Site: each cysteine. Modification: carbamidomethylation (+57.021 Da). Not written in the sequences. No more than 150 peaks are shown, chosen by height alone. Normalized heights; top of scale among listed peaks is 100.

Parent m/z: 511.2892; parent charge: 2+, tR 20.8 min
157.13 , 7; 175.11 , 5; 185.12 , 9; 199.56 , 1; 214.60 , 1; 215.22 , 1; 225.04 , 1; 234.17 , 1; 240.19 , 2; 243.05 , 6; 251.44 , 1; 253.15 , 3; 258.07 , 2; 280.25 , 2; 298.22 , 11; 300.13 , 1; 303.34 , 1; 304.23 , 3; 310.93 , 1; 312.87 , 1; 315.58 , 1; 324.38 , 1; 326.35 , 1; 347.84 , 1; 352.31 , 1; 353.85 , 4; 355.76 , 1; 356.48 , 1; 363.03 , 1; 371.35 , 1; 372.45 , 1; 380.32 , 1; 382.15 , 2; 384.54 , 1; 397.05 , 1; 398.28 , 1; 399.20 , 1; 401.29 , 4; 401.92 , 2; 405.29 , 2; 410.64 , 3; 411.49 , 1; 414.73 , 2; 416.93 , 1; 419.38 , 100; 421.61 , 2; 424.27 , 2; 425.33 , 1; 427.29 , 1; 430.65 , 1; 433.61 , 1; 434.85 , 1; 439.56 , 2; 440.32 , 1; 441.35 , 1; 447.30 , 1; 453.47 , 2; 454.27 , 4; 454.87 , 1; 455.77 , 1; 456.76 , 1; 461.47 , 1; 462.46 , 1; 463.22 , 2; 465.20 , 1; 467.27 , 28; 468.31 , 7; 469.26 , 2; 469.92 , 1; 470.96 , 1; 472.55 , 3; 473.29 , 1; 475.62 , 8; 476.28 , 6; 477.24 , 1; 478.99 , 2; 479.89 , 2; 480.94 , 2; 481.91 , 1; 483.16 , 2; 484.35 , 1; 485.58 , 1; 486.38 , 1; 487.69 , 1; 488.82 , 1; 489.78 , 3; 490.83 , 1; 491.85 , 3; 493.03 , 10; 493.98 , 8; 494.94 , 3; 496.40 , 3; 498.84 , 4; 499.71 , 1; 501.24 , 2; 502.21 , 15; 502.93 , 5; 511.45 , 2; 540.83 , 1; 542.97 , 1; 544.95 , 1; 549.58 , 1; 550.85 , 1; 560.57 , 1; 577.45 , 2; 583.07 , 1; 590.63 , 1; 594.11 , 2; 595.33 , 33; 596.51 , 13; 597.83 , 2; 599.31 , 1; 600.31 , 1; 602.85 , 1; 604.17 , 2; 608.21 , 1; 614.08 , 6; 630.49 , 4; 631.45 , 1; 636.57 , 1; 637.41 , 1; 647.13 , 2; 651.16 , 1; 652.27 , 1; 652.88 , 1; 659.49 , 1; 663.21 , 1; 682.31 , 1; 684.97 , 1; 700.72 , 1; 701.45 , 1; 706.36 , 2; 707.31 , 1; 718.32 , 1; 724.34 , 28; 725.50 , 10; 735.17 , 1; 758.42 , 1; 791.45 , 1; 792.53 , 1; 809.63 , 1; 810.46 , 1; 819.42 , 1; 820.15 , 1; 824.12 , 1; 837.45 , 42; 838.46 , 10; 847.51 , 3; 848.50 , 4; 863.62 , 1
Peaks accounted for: 175.11 y1, 185.12 b2, 298.22 b3, 304.23 y2, 419.38 y6++, 467.27 y3, 468.31 y3 isotope, 475.62 y7++, 502.21 prec-H2O++, 595.33 y4, 596.51 y4 isotope, 706.36 y5-H2O, 707.31 y5-H2O isotope, 724.34 y5, 725.50 y5 isotope, 837.45 y6, 838.46 y6 isotope, 847.51 b7
Candidate peptides:
- AILEKYER (confidence 99%)
Calculated monoisotopic mass: 1020.5604 Da; Precursor mass error: +3.4 ppm; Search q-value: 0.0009; Species: Trypanosoma brucei

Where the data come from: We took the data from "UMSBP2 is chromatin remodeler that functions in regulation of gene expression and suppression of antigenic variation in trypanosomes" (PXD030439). Origin (species): Trypanosoma brucei. The study examines whether the Trypanosoma brucei zinc-finger protein UMSBP2 acts as a chromatin remodeler. Proteins binding UMSBP2 were captured from cell lysate on an affinity column carrying UMSBP2, eluted with high salt, separated by SDS-PAGE, and gel bands were identified by LC-MS/MS. The sample: material: cell lysate; treatment: affinity pull-down with TbUMSBP2 bait; extract: high-salt eluate, SDS-PAGE gel band, tryptic digest. Proteolytic enzyme: trypsin. Which instrument and fragmentation? LTQ Orbitrap and CID. Low-resolution MS/MS; allow 0.5 m/z on fragment masses.